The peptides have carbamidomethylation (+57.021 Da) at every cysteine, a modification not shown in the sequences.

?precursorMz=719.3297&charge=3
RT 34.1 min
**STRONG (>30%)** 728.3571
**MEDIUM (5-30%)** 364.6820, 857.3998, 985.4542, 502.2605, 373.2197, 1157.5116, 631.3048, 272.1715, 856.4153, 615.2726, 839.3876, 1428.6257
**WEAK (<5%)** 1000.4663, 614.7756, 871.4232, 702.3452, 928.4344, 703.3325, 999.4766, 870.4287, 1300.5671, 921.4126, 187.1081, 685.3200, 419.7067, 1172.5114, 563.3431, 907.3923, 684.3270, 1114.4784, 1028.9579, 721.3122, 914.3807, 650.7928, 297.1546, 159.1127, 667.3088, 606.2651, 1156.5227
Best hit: VSQGSKDPAEGDGAQ[+0.9840]PEETPR
Probability correct: 0.99
Mods: deamidation on Q15; Chemical formula: C87H138N26O38; Calculated mass: 2154.9665 Da; Protein: Neutral alpha-glucosidase AB (GANAB, Q14697); Location: 186-206; Organism: Homo sapiens; Order not shown by the fragments: G4-D7, P8-A9, G11-D12, P20-R21
Interpreted peaks: 728.3571 -> y6; 364.6820 -> y6²⁺; 857.3998 -> y7; 985.4542 -> y9; 502.2605 -> y4; 373.2197 -> y3; 1157.5116 -> y11; 631.3048 -> y5; 272.1715 -> y2; 615.2726 -> b13²⁺ M+1; 839.3876 -> y7-H2O; 1428.6257 -> b15; 614.7756 -> b13²⁺; 702.3452 -> b7; 928.4344 -> y8; 999.4766 -> b10; 870.4287 -> b9; 921.4126 -> y18²⁺; 187.1081 -> b2; 685.3200 -> b7-NH3; 684.3270 -> b7-H2O; 1028.9579 -> y20²⁺; 297.1546 -> b3-H2O; 159.1127 -> a2; 606.2651 -> b13-NH3²⁺

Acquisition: organism=Homo sapiens. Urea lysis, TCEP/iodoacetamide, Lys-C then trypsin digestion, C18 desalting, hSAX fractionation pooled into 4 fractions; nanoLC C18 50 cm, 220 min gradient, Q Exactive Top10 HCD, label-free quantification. Experimental condition: strain: NB4; material: cells; medium: RPMI-1640; method: label-free nanoLC-MS/MS, Q Exactive, Top10 HCD. Peptides were produced with trypsin as the protease. Method used for fragmentation: HCD.